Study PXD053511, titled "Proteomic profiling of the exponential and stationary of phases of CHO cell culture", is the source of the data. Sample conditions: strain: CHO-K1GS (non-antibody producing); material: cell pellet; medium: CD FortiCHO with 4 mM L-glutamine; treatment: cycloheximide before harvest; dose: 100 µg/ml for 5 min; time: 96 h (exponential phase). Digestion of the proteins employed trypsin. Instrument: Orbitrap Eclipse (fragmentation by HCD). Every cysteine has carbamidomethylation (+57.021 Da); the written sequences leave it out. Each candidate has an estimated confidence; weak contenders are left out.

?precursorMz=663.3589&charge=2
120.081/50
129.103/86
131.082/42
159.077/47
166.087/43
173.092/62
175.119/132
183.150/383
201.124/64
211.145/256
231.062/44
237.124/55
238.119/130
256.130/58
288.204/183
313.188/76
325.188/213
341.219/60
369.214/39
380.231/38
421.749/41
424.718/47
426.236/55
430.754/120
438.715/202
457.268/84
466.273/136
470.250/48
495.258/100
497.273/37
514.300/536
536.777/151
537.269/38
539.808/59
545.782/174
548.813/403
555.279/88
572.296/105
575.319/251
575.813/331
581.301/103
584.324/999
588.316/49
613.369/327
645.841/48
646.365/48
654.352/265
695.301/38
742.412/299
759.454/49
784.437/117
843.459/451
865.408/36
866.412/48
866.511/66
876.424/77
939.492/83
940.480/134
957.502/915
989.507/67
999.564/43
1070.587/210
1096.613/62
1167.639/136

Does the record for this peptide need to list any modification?
Nope.

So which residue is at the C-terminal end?
Arginine, R.

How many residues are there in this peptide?
It contains 12 residues.

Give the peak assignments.
175.119 (y1 +R) | 514.300 (y4 +PLE) | 613.369 (y5 +V) | 742.412 (y6 +E) | 843.459 (y7 +T) | 957.502 (y8 +N) | 1070.587 (y9 +L) | 1167.639 (y10 +P) | 584.324 (y10²⁺) | 159.077 (b2 +GT) | 256.130 (b3 +P) | 369.214 (b4 +L) | 497.273 (y4-NH3) | 939.492 (y8-H2O) | 940.480 (y8-NH3) | 470.250 (y8-H2O²⁺) | 575.319 (y10-H2O²⁺) | 575.813 (y10-NH3²⁺) | 238.119 (b3-H2O) | 131.082 (a2) | 341.219 (a4) | 654.352 (precursor-H2O²⁺) | 183.150 (int PL-CO) | 211.145 (int PL) | 325.188 (int PLN) | 426.236 (int TPLN) | 555.279 (int PLNTE)

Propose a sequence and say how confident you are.
GTPLNTEVPLER
Certainty: almost certain